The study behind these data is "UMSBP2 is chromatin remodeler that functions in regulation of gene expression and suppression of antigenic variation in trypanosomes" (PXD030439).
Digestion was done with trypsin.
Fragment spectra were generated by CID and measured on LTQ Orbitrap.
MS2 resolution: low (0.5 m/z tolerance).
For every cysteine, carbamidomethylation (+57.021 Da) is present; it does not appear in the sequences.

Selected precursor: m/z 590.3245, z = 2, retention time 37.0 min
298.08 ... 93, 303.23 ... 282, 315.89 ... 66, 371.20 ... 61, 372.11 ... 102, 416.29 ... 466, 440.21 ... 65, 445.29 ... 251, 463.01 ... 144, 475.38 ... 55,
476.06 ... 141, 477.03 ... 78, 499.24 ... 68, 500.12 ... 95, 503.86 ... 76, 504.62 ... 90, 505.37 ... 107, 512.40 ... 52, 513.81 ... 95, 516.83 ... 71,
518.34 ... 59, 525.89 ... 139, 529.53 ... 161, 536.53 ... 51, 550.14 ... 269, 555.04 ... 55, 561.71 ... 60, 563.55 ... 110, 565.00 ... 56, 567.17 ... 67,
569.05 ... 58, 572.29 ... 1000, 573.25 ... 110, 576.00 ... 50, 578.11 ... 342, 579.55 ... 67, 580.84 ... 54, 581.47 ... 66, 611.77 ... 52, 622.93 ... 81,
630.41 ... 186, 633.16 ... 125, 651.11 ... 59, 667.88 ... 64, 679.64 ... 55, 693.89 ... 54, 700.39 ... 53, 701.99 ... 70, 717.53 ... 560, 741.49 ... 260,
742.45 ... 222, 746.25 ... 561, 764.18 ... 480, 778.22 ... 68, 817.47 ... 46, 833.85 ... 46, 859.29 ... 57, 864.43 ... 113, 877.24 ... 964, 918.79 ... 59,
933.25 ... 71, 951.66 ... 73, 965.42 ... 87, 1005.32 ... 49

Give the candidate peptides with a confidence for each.
[Acetyl]-SVSFSTLIQR, probability 99%

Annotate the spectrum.
b3-H2O	298.08
y2	303.23
y3	416.29
b4-H2O	445.29
b4	463.01
y9^2	525.89
y4	529.53
b5	550.14
y5	630.41
b6-H2O	633.16
y6-NH3	700.39
y6	717.53
b7-H2O	746.25
b7	764.18
b8-H2O	859.29
y7	864.43
b8	877.24

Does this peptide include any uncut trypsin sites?
No missed cleavages.

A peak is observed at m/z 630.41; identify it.
The peak at m/z 630.41 belongs to y5, i.e. the last 5 residues (TLIQR), charge 1+.